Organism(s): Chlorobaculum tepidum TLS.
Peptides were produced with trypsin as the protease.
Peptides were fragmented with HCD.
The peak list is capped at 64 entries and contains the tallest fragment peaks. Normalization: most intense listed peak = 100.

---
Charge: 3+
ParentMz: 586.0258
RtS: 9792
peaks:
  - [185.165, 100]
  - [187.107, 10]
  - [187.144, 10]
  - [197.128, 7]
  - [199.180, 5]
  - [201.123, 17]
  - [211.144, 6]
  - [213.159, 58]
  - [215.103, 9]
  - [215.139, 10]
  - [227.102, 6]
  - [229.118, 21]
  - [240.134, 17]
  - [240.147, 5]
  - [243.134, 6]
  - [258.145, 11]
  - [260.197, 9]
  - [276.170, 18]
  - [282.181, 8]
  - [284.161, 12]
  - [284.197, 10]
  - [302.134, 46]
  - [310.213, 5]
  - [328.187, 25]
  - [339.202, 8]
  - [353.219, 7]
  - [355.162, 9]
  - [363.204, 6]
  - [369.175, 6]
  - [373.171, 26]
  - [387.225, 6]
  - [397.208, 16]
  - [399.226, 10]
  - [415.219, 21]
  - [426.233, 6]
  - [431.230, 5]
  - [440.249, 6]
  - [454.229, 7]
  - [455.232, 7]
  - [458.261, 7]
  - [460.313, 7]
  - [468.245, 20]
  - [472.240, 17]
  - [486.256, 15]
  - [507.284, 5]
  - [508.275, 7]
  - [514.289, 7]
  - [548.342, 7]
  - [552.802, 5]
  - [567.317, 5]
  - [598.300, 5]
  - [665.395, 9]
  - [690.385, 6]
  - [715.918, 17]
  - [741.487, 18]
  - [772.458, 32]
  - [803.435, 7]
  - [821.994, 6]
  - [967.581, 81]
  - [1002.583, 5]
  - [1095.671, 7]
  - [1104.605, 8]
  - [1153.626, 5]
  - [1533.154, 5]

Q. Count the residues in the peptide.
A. It contains 16 residues.

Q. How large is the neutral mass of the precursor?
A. 1755.056 Da, i.e. (m/z − 1.00728) × 3.

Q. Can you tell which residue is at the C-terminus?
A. Lysine, written K.

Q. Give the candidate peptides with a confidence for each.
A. IVLTSFKPEPLASLIK
Reliability: 99%
Runners-up: -

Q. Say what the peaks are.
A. {"185.17": "a2", "967.58": "y9", "213.16": "b2", "772.46": "y14++", "741.49": "y7", "276.17": "internal FK", "201.12": "internal SL", "715.92": "y13++", "215.14": "internal LT", "187.14": "y3++", "260.20": "y2", "665.40": "y12++", "282.18": "internal PLA", "1095.67": "y10", "197.13": "internal LT-H2O", "508.28": "internal PEPLA", "548.34": "y10++", "460.31": "y4", "821.99": "y15++", "363.20": "internal SFK", "211.14": "internal PL", "227.10": "internal PE"}